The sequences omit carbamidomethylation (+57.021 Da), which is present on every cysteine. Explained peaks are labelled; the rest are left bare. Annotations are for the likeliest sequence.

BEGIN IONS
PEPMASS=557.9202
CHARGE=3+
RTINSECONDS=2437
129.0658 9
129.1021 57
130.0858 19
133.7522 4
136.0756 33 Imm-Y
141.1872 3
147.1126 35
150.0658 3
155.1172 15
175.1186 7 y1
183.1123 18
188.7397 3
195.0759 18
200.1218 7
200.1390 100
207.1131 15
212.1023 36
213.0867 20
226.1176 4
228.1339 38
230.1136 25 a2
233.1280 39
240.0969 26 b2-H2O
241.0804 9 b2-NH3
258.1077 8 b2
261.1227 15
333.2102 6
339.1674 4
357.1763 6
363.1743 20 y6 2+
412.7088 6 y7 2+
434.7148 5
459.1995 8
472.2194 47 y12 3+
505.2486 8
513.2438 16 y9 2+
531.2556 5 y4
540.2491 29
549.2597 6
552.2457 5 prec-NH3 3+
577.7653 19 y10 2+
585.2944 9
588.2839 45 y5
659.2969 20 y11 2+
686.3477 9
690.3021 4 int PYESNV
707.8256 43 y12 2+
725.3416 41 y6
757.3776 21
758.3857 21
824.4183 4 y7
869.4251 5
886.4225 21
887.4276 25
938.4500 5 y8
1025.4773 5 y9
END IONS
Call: QEPYESNVHGNQNR (0.99)
Modified residues: none
Theoretical neutral mass: 1670.7397 Da
Precursor error: -0.6 ppm
Backbone bonds with an ion: 10 of 13
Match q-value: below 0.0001
Precursor neutral mass: 1670.739 Da
Stretches of unproven order: Q1-E2, N11-N13

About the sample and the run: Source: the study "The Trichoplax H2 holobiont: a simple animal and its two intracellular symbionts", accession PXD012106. Sampled organism(s): Trichoplax sp. H2. Sample details: material: whole animals. Protease: trypsin. Run on Q Exactive, fragmented with HCD.